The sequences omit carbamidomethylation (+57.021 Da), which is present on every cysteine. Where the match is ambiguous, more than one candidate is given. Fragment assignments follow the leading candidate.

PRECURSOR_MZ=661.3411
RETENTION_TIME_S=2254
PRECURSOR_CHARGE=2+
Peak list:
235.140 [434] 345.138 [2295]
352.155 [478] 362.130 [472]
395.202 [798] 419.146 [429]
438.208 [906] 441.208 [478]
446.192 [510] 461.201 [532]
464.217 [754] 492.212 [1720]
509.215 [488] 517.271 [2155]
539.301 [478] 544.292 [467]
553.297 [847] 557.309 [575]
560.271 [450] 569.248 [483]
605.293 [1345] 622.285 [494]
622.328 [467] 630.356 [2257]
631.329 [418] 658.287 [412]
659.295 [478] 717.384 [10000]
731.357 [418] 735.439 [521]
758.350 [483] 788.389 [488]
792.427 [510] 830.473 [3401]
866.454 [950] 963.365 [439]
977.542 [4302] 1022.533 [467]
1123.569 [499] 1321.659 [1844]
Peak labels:
517.271 → y4
630.356 → y5
717.384 → y6
830.473 → y7
977.542 → y8
553.297 → y9(2+)
345.138 → b3
492.212 → b4
605.293 → b5
544.292 → y9-18(2+)
788.389 → b7-17
464.217 → a4
Best match: TDQFLSLQDVR (prob. 0.99)
Modifications: none
Molecular formula: C57H92N16O20
Matched intensity: 65%
Cleavages seen: 6 of 10
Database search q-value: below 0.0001
Protein match: GTP 3',8-cyclase (moaA, Q9AC48)
Location: 222-232
Species: Caulobacter vibrioides
Residues whose order the peaks leave open: T1-D2, Q8-R11

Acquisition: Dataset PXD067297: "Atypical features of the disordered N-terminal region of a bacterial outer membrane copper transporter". The specimen is from Caulobacter vibrioides NA1000. Experimental condition: strain: NA1000; medium: PYE. The protease here was trypsin. Data were collected on timsTOF Pro.